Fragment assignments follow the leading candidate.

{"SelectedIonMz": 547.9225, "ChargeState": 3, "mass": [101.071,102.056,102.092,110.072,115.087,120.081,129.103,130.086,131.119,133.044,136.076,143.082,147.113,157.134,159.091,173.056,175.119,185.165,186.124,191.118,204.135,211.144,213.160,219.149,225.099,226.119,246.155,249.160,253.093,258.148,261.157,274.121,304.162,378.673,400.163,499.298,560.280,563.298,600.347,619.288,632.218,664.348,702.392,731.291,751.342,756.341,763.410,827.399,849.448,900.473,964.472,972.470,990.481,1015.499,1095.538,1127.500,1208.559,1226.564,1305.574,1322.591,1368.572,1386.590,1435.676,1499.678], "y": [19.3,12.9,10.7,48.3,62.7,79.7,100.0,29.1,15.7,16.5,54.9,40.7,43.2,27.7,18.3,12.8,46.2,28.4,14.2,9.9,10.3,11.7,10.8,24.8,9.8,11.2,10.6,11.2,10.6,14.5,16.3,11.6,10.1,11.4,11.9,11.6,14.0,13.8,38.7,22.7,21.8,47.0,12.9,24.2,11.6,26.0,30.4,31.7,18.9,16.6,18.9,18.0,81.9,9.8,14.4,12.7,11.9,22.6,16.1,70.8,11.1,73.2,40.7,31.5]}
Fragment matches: 175.12 = y1, 246.16 = y2, 563.30 = y5, 664.35 = y6, 827.40 = y7, 964.47 = y8, 1226.56 = y10, 1386.59 = y11, 1499.68 = y12, 143.08 = b2, 499.30 = y5-64, 600.35 = y6-64, 763.41 = y7-64, 900.47 = y8-64, 1015.50 = y9-64, 1208.56 = y10-18, 1322.59 = y11-64, 1368.57 = y11-18, 1435.68 = y12-64, 115.09 = a2, 400.16 = FDH internal, 110.07 = imm. H, 120.08 = imm. F, 133.04 = imm. C(cam), 136.08 = imm. Y
Shortlist:
* AALC[Carbamidomethyl]FDHYTAVM[Oxidation]AR	0.99
Calculated mass: 1640.7439 Da; Error: +1.1 ppm; Neutral mass: 1640.746 Da

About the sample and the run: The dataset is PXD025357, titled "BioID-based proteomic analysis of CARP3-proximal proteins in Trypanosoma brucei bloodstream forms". The sample originates from Trypanosoma brucei. Sample conditions: material: cells; time: bloodstream form. Enzyme used for proteolysis: trypsin. MS/MS acquired on Q Exactive. Fragment peaks have been charge-reduced to 1+ wherever their charge could be determined.